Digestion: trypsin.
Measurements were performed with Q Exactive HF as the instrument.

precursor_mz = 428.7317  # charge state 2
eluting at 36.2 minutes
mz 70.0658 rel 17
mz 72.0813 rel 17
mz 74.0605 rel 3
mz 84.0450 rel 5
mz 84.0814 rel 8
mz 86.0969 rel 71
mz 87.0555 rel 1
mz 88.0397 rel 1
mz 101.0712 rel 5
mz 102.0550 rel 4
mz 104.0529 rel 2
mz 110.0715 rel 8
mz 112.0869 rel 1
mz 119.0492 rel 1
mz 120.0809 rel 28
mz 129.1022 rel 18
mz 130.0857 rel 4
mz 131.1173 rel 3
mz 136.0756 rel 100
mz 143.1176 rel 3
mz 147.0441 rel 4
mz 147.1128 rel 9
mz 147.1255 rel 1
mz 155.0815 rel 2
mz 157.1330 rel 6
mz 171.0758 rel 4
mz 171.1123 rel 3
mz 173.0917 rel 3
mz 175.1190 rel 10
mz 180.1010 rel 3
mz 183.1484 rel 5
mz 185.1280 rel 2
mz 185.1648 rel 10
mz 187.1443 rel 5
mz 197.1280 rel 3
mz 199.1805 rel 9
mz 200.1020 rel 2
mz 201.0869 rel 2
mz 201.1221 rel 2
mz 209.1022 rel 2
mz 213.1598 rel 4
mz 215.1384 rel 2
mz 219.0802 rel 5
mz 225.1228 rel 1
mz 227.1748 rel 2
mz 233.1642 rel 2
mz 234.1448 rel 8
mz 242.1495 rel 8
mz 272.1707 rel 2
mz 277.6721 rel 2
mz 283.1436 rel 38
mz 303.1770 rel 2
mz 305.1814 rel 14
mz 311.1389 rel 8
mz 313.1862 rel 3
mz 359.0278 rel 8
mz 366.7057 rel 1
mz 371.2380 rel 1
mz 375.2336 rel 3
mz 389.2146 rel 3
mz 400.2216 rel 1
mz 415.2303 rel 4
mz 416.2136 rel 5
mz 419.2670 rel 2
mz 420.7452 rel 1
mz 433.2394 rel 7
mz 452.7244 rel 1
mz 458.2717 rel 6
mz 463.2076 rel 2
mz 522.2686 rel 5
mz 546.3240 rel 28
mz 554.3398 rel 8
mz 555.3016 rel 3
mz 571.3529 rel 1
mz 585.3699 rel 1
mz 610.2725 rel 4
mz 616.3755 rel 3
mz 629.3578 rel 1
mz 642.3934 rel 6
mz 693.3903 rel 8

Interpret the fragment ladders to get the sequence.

The neutral mass is 855.449 Da for the 2+ precursor at m/z 428.7317.

We read the y series from the C-terminus, starting from water plus a proton (19.018):
y1 147.1128: +128.0950 = K
y2 234.1448: +87.0320 = S
y3 305.1814: +71.0366 = A
y4 433.2394: +128.0580 = Q
y5 546.3240: +113.0846 = L/I
y6 693.3903: +147.0663 = F
Subtract the last y ion from the whole peptide (MH+): 163.07 = Y

The peptide YFLQASK is the match, with a theoretical mass of 855.449 Da. The steps do not tell L from I, so the letters chosen there are not shown by the ladders.

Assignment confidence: high, 99%
Ion assignments: {"y1": 147.1128, "y2": 234.1448, "y3": 305.1814, "y4": 433.2394, "y5": 546.3240, "y6": 693.3903, "b2": 311.1389, "y1-H2O": 129.1022, "y1-NH3": 130.0857, "y4-H2O": 415.2303, "y4-NH3": 416.2136, "a2": 283.1436, "internal QA": 200.1020, "internal LQ": 242.1495, "internal LQA": 313.1862, "internal LQAS": 400.2216, "imm Q-NH3": 84.0450, "imm K-NH3": 84.0814, "imm L/I": 86.0969, "imm Q": 101.0712, "imm F": 120.0809, "imm Y": 136.0756}